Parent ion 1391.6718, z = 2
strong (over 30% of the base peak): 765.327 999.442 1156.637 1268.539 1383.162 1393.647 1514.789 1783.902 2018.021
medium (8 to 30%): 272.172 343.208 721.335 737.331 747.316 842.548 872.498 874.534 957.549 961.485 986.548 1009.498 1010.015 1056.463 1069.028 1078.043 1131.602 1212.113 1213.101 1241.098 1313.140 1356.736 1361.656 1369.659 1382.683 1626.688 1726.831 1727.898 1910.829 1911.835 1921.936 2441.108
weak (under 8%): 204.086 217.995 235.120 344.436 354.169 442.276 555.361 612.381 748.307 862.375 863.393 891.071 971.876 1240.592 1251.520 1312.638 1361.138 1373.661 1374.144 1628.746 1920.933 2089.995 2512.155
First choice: TGSGGPGNHPHGPDASAEGLNPYGLVAPR (99%)
Molecular formula: C119H180N38O40
Bond coverage: 18 of 28
From protein: Fermitin family homolog 3 (FERMT3, Q86UX7)
Neutral mass: 2781.329 Da
Order not shown by the fragments: T1-G2, S3-G4, P6-N8, P13-D14, A15-S16, A17-E18, G19-L20, P22-Y23, P28-R29
Interpreted peaks: internal HP = 235.120; y2 = 272.172; y3 = 343.208; y4 = 442.276; y5 = 555.361; y6 = 612.381; a9 = 737.331; b9-H2O = 747.316; b9-NH3 = 748.307; b9 = 765.327; b10 = 862.375; y8 = 872.498; y9 = 986.548; b11 = 999.442; y20++ = 1009.498; b12 = 1056.463; y21-H2O++ = 1069.028; y21++ = 1078.043; y11 = 1156.637; y24++ = 1212.113; y25++ = 1240.592; b14-NH3 = 1251.520; b14 = 1268.539; y27++ = 1312.638; y27++ M+1 = 1313.140; y13 = 1356.736; precursor-H2O++ = 1382.683; precursor-NH3++ = 1383.162; y15 = 1514.789; b18 = 1626.688; y18 = 1783.902; b21 = 1910.829; b21 M+1 = 1911.835; y19 = 1920.933; y20 = 2018.021

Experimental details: Species of origin: Homo sapiens. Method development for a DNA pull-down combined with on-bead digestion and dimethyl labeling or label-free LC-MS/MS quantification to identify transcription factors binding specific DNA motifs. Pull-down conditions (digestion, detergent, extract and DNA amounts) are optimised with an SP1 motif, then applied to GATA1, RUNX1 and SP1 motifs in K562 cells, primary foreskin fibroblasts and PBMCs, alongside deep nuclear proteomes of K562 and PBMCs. Sample details: material: peripheral blood mononuclear cell nuclear extract; treatment: none (nuclear proteome); extract: nuclear extract, FASP digest; method: label-free, SAX fractionation; fraction: SAX pH 11. Digestion: trypsin. Fragment ions were generated by HCD.